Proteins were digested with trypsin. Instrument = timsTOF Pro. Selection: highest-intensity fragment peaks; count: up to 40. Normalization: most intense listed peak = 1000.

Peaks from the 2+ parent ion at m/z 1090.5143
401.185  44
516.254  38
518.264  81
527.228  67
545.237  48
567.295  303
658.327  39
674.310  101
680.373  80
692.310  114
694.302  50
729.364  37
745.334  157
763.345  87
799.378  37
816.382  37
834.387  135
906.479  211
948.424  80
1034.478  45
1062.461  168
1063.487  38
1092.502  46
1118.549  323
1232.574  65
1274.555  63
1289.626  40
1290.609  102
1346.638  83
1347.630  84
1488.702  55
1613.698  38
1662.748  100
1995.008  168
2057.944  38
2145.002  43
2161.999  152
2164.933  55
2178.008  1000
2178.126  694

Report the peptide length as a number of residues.
Length: 20 residues.

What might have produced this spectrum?
TATMLC[Propionamide]AAGGNPDPEISWFK (confidence 99%)

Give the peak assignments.
1118.549 = y9 | 567.295 = y4 | 906.479 = y7 | 1062.461 = b11 | 745.334 = b7-H2O | 834.387 = b8 | 692.310 = b6 | 674.310 = b6-H2O | 1662.748 = y15 | 763.345 = b7 | 1347.630 = y12 M+1 | 1346.638 = y12 | 518.264 = b5 | 948.424 = b10 | 680.373 = y5 | 1232.574 = y10 | 1274.555 = b13 | 1488.702 = y14 | 1034.478 = a11 | 1289.626 = y11 | 1613.698 = b16 | 816.382 = b8-H2O

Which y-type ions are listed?
y4, y5, y7, y9, y10, y11, y12, y14 and y15.